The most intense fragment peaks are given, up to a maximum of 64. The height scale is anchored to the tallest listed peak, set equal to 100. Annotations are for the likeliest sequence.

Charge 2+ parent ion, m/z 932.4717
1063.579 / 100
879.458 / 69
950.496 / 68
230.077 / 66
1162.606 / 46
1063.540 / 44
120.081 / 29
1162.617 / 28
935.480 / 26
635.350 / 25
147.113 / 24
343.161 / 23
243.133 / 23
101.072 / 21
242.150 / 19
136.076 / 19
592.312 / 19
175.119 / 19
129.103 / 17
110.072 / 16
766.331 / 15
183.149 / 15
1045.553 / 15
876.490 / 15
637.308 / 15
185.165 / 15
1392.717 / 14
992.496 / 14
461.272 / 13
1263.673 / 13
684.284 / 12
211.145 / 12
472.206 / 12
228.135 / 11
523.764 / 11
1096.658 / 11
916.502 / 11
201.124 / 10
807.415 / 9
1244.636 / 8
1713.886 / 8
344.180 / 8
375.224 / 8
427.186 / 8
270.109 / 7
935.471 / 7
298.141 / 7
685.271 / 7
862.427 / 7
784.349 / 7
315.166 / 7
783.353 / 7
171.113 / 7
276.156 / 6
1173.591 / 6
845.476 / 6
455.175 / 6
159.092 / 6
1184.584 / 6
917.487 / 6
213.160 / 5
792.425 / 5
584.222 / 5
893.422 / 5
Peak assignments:
147.113	y1
461.272	y4
592.312	y5
792.425	y7
879.458	y8
950.496	y9
1063.579	y10
230.077	b2
343.161	b3
472.206	b4
129.103	y1-H2O
862.427	y8-NH3
455.175	b4-NH3
584.222	b5-NH3
684.284	b6-H2O
685.271	b6-NH3
783.353	b7-H2O
315.166	a3
185.165	internal VL-CO
201.124	internal TV
213.160	internal VL
228.135	internal NL
243.133	internal LE
784.349	b7-H2O 13C
Candidate: DNLEETVLASSIMNTVK 99%
PTMs: none
Formula: C78H134N20O30S
Mass error: -0.4 ppm
Share of listed intensity explained: 49%
Cleavages seen: 10 of 16
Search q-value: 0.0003
Source protein: Phosphodiesterase (Tb09.160.3630, Q38F42)
Species: Trypanosoma brucei
Measured neutral mass: 1862.929 Da
Residues the ladder does not order: D1-N2, E5-V7, S11-I12, N14-V16

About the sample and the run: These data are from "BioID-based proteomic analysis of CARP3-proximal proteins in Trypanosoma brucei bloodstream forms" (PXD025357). Sample origin: Trypanosoma brucei. Recorded for this sample: material: cells; time: bloodstream form. Proteolysis: trypsin. MS/MS acquired on Q Exactive. Fragment m/z values are singly charged equivalents where a charge could be assigned, and as recorded otherwise.